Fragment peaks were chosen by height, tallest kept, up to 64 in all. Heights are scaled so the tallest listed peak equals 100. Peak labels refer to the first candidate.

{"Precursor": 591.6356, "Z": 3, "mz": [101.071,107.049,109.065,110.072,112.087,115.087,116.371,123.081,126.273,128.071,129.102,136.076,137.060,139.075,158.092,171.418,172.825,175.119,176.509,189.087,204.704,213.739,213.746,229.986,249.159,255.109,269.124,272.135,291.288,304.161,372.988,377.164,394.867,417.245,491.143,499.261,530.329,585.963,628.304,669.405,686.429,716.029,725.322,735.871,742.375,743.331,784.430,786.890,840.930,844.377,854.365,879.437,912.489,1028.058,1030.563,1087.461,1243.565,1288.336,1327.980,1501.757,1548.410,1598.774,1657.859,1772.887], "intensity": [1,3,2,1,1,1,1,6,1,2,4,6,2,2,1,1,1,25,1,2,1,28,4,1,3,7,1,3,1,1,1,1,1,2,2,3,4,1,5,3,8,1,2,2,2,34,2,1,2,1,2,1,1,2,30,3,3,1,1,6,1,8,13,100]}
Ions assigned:
175.119,y1
304.161,y2
417.245,y3
530.329,y4
686.429,y5
1030.563,y8
1501.757,y12
1657.859,y13
272.135,b2
499.261,b4
628.304,b5
743.331,b6
844.377,b7
1087.461,b9
1243.565,b10
1598.774,b13
158.092,y1-NH3
669.405,y5-NH3
784.430,y6-NH3
912.489,y7-NH3
742.375,y12-H2O²⁺
255.109,b2-NH3
725.322,b6-H2O
585.963,parent-NH3³⁺
1772.887,parent
101.071,imm. Q
112.087,imm. R-NH3
Rank 1: DRLNEDTQDRLIER
Probability correct: 99%
Elemental formula: C71H121N25O28 | Monoisotopic mass: 1771.8813 Da | Mass error: +2.1 ppm | Cleavages seen: 11 of 13 | Residues the ladder does not order: L3-N4, Q8-D9

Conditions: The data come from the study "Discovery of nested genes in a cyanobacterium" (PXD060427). The sample derives from Synechocystis sp. PCC 6803. Sample details: strain: PCC 6803; material: cells; genotype: wild type with plasmid pVZ322S expressing Chr1_116115-3xFLAG; treatment: bait: Chr1_116115-3xFLAG; time: 24 h after rhamnose induction; medium: CD medium (high-density cultivation); extract: anti-FLAG co-immunoprecipitation eluate. Proteins were digested with trypsin. Spectrometer: Q Exactive HF. Note that fragments of known charge are reported as if singly charged.